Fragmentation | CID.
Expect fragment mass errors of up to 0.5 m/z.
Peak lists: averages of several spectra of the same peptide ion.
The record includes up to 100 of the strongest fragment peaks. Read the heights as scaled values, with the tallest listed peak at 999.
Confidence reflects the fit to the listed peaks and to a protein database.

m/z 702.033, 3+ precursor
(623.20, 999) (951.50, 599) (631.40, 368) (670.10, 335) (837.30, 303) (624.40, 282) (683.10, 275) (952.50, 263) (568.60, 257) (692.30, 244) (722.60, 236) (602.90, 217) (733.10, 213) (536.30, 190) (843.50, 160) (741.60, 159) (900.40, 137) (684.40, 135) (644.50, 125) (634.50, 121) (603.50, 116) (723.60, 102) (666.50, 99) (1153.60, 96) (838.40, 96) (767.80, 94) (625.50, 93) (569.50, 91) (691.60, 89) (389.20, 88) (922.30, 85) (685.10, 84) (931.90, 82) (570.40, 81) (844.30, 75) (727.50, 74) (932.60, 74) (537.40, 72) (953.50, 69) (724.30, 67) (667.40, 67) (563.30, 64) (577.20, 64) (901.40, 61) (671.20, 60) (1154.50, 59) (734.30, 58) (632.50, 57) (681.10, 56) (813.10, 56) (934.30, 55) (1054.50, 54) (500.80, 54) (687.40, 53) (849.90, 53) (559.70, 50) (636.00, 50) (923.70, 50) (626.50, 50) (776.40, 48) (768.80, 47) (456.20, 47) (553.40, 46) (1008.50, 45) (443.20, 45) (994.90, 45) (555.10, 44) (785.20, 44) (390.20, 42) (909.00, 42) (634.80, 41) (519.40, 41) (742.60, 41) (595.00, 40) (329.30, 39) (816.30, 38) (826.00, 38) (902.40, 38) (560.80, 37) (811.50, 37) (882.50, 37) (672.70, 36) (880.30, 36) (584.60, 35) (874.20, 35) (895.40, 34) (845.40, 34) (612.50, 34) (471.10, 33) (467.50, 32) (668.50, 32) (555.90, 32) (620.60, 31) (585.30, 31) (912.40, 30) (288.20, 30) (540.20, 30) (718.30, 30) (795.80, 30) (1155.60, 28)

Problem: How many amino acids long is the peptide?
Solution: Number of residues: 19.

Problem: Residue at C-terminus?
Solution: It is arginine (R).

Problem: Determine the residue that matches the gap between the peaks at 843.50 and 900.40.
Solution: The gap equals 56.90 and corresponds to glycine (G), which has a residue mass of 57.02.

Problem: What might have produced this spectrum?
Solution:
1. LKVDNLC[+57.0215]GPGVNDVSFTLR: 0.99

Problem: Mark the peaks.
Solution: 288.20 (y2), 389.20 (y3), 536.30 (y4), 623.20 (y5), 722.60 (y6), 837.30 (y7), 951.50 (y8), 602.90 (y11^2), 631.40 (y12^2), 767.80 (y14^2), 931.90 (y17^2), 456.20 (b4), 843.50 (b7), 900.40 (b8), 1054.50 (b10), 1153.60 (b11), 634.50 (b12^2), 692.30 (b13^2), 741.60 (b14^2), 537.40 (y4 13C), 723.60 (y6 13C), 838.40 (y7 13C), 901.40 (b8 13C), 952.50 (y8 13C), 1154.50 (b11 13C)

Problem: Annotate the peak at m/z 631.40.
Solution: The signal at m/z 631.40 corresponds to y12^2, namely the last 12 residues (GPGVNDVSFTLR), charge 2+.

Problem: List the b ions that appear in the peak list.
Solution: b4, b7, b8, b10, b11, b12, b13 and b14.